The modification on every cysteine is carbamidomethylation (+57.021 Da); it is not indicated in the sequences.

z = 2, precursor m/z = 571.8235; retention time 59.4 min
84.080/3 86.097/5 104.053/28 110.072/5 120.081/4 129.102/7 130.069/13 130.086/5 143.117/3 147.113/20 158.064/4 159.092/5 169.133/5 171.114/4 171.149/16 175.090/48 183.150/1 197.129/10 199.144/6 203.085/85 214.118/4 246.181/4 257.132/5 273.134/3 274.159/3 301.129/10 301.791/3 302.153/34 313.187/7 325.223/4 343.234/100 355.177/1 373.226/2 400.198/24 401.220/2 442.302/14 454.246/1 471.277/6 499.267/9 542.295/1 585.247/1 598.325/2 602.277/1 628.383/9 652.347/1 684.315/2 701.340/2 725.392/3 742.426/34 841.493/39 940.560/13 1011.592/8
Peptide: MAVVNWVPVK
Estimated confidence: 99%
Modified residues: none
Theoretical neutral mass: 1141.6318 Da
Error: +0.6 ppm
Intensity explained: 91%
Backbone bonds with an ion: 9 of 9
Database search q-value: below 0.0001
Protein: Ubiquitin carboxyl-terminal hydrolase (SMACR_09023, A0A8S8ZXH7)
Protein positions: 534-543
Measured neutral mass: 1141.632 Da
Peaks accounted for:
y3	343.234
b2	203.085
a2	175.090
y7	841.493
y6	742.426
b3	302.153
imm. M	104.053
VNW internal	400.198
y1	147.113
VV-28 internal	171.149
y4	442.302
y8	940.560
VP internal	197.129
NW internal	301.129
y5	628.383
VVNW internal	499.267
y9	1011.592
VVN internal	313.187
y1-18	129.102
VV internal	199.144
VP-28 internal	169.133
y1-17	130.086
imm. W	159.092
y2	246.181
AV internal	171.114
VN internal	214.118
y3-18	325.223
imm. K-17	84.080
AV-28 internal	143.117
NW-28 internal	273.134
y6-17	725.392
a3	274.159
b4	401.220
a4	373.226
b6	701.340
b6-17	684.315

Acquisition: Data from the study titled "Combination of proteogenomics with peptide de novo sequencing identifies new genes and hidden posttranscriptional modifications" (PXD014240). The sample analysed here came from Sordaria macrospora. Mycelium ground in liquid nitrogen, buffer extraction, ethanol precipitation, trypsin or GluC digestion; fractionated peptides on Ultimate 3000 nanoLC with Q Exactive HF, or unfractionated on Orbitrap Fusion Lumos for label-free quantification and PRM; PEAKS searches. Conditions of this sample: strain: R19027 (wild type); genotype: wild type; genome: PRJNA391581; material: mycelium; time: 7 days; medium: BMM liquid medium; method: trypsin digestion, pH 8. The peptides result from digestion with trypsin.